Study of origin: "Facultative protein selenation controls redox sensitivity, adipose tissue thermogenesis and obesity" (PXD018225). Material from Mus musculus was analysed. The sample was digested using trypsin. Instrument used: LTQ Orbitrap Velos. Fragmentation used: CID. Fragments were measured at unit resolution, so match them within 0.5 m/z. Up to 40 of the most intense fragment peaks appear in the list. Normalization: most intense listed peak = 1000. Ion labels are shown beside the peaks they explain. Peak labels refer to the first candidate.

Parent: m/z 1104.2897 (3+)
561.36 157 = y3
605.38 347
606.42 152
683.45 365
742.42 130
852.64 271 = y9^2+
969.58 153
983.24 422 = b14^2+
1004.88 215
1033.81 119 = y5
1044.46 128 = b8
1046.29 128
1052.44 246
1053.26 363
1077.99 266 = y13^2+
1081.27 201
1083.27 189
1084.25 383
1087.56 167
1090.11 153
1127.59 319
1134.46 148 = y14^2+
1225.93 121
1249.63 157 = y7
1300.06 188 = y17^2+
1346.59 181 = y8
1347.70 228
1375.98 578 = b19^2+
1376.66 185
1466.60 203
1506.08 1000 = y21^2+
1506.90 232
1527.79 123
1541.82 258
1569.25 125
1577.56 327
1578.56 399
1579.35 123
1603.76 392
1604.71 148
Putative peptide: (tmt)-APSVETMVLYTGEK(tmt)PSEK(tmt)DQGK(tmt)
Confidence: 90%
Mods: a TMT 6/10/11-plex tag on the N-terminus, a TMT 6/10/11-plex tag on K14, a TMT 6/10/11-plex tag on K18 and a TMT 6/10/11-plex tag on K22
Calculated mass: 3309.8302 Da
Mass error: +5.2 ppm
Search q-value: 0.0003
Protein match: Large ribosomal subunit protein bL32m (Mrpl32, Q9DCI9)
Measured neutral mass: 3309.847 Da